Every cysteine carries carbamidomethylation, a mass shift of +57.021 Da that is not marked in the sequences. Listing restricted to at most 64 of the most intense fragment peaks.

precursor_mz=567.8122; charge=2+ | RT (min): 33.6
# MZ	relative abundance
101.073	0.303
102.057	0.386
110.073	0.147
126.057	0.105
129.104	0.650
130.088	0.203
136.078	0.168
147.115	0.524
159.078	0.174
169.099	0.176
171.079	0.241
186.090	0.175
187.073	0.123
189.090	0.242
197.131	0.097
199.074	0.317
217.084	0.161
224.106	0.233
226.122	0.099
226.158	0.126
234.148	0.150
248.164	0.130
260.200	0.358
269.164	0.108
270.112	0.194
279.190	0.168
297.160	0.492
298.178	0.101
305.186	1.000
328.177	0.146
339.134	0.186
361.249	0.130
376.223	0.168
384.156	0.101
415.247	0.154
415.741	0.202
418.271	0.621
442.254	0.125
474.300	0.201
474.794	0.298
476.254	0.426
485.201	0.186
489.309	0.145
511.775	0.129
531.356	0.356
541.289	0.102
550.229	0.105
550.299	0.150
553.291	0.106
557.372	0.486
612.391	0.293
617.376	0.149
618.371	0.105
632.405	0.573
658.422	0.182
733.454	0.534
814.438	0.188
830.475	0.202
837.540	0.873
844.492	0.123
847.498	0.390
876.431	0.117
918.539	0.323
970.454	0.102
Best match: ESANTTIIGTK (99%)
Modifications: none; Molecular formula: C47H83N13O19; Theoretical neutral mass: 1133.5928 Da; Mass error: +15.0 ppm; Backbone bonds with an ion: 9 of 10; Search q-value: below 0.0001; Observed mass: 1133.610 Da; Stretches of unproven order: E1-S2
Peak annotations: 102.057 [a1], 129.104 [y1-H2O], 130.088 [y1-NH3], 147.115 [y1], 159.078 [int SA], 186.090 [int AN], 189.090 [a2], 199.074 [b2-H2O], 217.084 [b2], 248.164 [y2], 270.112 [b3-H2O], 305.186 [y3], 384.156 [b4-H2O], 415.247 [y8-H2O^2], 415.741 [y8-NH3^2], 418.271 [y4], 485.201 [b5-H2O], 531.356 [y5], 632.405 [y6], 733.454 [y7], 830.475 [y8-NH3], 847.498 [y8], 918.539 [y9]

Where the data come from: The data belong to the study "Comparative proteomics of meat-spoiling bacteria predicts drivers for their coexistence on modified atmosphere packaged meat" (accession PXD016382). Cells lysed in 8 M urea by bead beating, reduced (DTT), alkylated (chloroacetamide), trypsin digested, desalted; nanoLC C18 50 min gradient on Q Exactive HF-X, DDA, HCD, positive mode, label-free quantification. Sample conditions: material: bacterial cells; medium: meat simulation medium; time: exponential growth phase. Digestion of the proteins employed trypsin. MS instrument: Q Exactive HF-X | fragmentation: HCD.